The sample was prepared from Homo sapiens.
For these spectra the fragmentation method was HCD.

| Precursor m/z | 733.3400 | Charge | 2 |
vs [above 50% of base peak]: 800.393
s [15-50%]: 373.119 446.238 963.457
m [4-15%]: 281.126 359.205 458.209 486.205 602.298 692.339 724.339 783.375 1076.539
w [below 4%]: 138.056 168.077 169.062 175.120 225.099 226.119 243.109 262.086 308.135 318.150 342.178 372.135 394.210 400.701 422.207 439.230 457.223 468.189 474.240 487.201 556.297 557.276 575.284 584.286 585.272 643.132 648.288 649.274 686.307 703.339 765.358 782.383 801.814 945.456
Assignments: 800.393 y7, 373.119 b4-NH3, 963.457 y8, 446.238 y4, 724.339 prec-H2O++, 486.205 b5-NH3, 1076.539 y9, 359.205 y3, 602.298 b6-CH4SO, 575.284 y5, 372.135 b4-H2O, 168.077 b2-H2O, 262.086 internal-GGM[Oxidation], 703.339 y6, 175.120 y1, 782.383 y7-H2O, 648.288 b6-H2O, 225.099 b3-H2O, 318.150 internal-GM[Oxidation]L, 649.274 b6-NH3, 243.109 b3, 439.230 b5-CH4SO, 342.178 y3-NH3, 226.119 internal-PQ, 400.701 y7++, 169.062 b2-NH3, 686.307 y6-NH3
Proposed sequence: QGGM[Oxidation]LYPQESPSR
Estimated probability: 99%
Other candidates: nothing close
Modified residues: oxidation on M4; Elemental formula: C61H96N18O22S; Precursor error: -0.9 ppm; Matched intensity: 81%; Bond coverage: 9 of 12; Protein match: Beta-glucuronidase (GUSB, P08236); Precursor neutral mass: 1464.665 Da; Residues the ladder does not order: Q1-G3, P11-S12